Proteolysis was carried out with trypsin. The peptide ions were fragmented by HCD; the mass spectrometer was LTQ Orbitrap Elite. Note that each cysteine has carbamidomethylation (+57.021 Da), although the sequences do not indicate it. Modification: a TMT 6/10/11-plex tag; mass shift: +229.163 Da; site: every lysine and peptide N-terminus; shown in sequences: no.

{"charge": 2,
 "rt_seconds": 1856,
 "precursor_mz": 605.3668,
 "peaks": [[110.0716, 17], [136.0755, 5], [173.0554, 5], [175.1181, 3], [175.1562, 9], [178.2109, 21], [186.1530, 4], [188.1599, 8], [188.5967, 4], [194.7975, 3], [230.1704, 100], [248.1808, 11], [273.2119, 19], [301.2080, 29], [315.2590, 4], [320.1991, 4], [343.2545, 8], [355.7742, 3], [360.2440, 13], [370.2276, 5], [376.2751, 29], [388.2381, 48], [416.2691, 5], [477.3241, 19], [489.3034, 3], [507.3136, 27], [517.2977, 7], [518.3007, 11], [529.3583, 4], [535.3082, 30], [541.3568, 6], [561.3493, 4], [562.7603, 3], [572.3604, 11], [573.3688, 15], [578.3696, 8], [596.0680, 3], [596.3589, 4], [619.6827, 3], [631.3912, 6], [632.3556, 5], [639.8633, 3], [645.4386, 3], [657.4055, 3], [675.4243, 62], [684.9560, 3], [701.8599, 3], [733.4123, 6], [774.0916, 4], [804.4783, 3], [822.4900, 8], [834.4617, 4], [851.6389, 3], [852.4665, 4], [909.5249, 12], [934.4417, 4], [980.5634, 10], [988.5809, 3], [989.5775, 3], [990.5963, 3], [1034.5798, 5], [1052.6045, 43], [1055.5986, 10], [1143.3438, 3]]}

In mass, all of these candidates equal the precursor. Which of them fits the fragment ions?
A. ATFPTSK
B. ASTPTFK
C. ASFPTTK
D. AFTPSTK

C, ASFPTTK.

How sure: 99%
Marked peaks: 230.1704 (whole tag), 273.2119 (a1+), 301.2080 (b1+), 360.2440 (a2+), 370.2276 (b2-H2O+), 376.2751 (y1+), 388.2381 (b2+), 477.3241 (y2+), 507.3136 (a3+), 517.2977 (b3-H2O+), 535.3082 (b3+), 561.3493 (y3-NH3+), 578.3696 (y3+), 596.3589 (precursor-H2O++), 632.3556 (b4+), 657.4055 (y4-H2O+), 675.4243 (y4+), 733.4123 (b5+), 804.4783 (y5-H2O+), 822.4900 (y5+), 834.4617 (b6+), 909.5249 (y6+)